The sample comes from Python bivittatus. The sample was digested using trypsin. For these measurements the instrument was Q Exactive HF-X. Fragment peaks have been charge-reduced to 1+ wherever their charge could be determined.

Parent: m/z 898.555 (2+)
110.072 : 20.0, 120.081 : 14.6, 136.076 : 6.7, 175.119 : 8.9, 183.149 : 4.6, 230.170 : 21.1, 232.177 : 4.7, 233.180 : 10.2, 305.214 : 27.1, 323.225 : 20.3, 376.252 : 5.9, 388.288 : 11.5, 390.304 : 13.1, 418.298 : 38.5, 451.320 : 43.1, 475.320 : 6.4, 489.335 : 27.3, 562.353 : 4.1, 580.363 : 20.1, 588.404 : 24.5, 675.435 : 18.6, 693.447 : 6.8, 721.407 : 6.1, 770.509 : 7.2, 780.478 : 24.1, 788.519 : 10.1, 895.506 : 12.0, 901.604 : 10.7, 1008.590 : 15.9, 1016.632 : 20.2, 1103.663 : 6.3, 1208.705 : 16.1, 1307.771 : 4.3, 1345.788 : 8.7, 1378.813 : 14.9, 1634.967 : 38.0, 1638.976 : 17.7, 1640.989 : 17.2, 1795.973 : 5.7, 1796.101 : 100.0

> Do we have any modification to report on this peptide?
Yes, this peptide has a TMTpro tag on the N-terminus and a TMTpro tag on K11.

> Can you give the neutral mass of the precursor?
M = (m/z − 1.00728) × 2 = 1795.095 Da.

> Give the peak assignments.
451.320	y1
580.363	y2
693.447	y3
780.478	y4
895.506	y5
1008.590	y6
1208.705	y8
1307.771	y9
1378.813	y10
418.298	b1
489.335	b2
588.404	b3
675.435	b4
788.519	b5
901.604	b6
1016.632	b7
1103.663	b8
1345.788	b10
562.353	y2-H2O
770.509	b5-H2O
390.304	a1
1796.101	p
305.214	cleaved tag

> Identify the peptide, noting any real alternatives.
1) (tmtpro)-IAVSILDSLEK(tmtpro) (0.99)